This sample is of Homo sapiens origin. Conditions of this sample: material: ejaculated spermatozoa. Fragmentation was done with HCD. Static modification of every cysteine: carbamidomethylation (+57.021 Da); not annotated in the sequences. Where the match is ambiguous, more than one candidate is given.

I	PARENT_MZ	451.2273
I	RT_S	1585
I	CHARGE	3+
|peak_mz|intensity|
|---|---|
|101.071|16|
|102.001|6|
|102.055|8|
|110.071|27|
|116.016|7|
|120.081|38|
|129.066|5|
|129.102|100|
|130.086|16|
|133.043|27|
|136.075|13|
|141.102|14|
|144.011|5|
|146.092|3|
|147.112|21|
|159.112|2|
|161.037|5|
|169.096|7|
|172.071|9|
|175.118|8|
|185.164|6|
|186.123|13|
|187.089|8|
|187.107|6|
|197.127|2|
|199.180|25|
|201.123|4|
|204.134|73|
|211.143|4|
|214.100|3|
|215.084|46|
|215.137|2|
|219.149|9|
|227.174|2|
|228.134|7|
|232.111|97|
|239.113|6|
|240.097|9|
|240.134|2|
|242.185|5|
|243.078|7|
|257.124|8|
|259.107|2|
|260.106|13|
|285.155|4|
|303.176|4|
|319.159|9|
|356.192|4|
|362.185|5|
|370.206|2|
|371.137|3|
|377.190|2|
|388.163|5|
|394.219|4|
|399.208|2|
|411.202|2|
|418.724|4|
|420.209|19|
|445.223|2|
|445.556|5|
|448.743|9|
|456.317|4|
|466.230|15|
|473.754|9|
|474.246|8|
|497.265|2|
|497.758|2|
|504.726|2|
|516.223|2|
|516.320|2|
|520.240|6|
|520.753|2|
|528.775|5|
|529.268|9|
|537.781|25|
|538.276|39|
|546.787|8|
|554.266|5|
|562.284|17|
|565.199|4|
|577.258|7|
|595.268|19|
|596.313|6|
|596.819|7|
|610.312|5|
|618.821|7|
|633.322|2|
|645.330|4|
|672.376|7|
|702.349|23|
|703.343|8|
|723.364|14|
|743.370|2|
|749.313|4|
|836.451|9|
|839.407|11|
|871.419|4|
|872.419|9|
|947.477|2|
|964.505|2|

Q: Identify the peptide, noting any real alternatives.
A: CVQQLKEFDGK
Confidence in the match: very strong, 99%

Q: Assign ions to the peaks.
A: 147.112 [y(1)], 204.134 [y(2)], 319.159 [y(3)], 466.230 [y(4)], 595.268 [y(5)], 723.364 [y(6)], 362.185 [y(6)²⁺], 836.451 [y(7)], 418.724 [y(7)²⁺], 964.505 [y(8)], 546.787 [y(9)²⁺], 596.313 [y(10)²⁺], 260.106 [b(2)], 388.163 [b(3)], 516.223 [b(4)], 129.102 [y(1)-H2O], 130.086 [y(1)-NH3], 186.123 [y(2)-H2O], 187.107 [y(2)-NH3], 577.258 [y(5)-H2O], 947.477 [y(8)-NH3], 473.754 [y(8)-H2O²⁺], 474.246 [y(8)-NH3²⁺], 537.781 [y(9)-H2O²⁺], 538.276 [y(9)-NH3²⁺], 371.137 [b(3)-NH3], 133.043 [a(1)], 232.111 [a(2)], 445.223 [prec-H2O³⁺], 445.556 [prec-NH3³⁺], 228.134 [int. VQ], 242.185 [int. LK], 257.124 [int. QQ], 356.192 [int. VQQ], 370.206 [int. QQL], 520.240 [int. KEFD], 101.071 [Imm-Q], 102.055 [Imm-E], 120.081 [Imm-F], 596.819 [y(10)²⁺ 13C]

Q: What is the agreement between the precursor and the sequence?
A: From the calculated m/z, 451.2273, an error of -0.1 ppm follows.